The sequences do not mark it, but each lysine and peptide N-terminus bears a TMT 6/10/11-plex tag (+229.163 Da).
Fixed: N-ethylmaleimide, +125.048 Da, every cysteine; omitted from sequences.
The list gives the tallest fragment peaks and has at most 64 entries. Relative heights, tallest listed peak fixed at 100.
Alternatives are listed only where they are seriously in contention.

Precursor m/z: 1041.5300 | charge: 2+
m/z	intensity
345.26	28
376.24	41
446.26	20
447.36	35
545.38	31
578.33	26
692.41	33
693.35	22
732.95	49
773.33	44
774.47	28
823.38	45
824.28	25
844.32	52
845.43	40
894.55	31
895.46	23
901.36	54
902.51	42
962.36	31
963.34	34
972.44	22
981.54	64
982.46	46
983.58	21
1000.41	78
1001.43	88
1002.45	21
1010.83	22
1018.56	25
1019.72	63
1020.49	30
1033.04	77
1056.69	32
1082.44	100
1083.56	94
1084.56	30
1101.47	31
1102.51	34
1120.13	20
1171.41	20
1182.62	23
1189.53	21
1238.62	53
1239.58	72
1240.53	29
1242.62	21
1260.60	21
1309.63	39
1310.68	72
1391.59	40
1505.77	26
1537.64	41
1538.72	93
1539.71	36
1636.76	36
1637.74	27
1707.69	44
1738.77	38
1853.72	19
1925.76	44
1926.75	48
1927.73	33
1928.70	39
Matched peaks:
y1: 376.24
y2: 447.36
y3: 578.33
y4: 692.41
y5: 823.38
y6: 894.55
y7: 981.54
y8: 1082.44
y10: 1238.62
y11: 1309.63
y12: 1537.64
y13: 1636.76
b1: 345.26
b2: 446.26
b3: 545.38
b4: 773.33
b5: 844.32
b6: 901.36
b7: 1000.41
b8: 1101.47
a7: 972.44
b4 M+1: 774.47
y5 M+1: 824.28
y7 M+1: 982.46
y13 M+1: 1637.74
Peptide: DTVCAGVTSAMNMAK (prob. 0.99)
Mods: only the fixed ones
Formula: C81[13C]8H150N20[15N]2O28S3
Calculated monoisotopic mass: 2081.0361 Da
Share of listed intensity explained: 40%
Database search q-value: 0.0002
Protein: Perilipin-4 (Plin4, O88492)
Protein's organism: Mus musculus
Observed mass: 2081.045 Da
Residues whose order the peaks leave open: none

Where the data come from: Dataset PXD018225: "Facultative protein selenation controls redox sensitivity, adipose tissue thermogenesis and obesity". The sample was prepared from Mus musculus. Cleaved with trypsin. The instrument was LTQ Orbitrap Velos, and the fragmentation method was CID. Fragment tolerance: 0.5 m/z.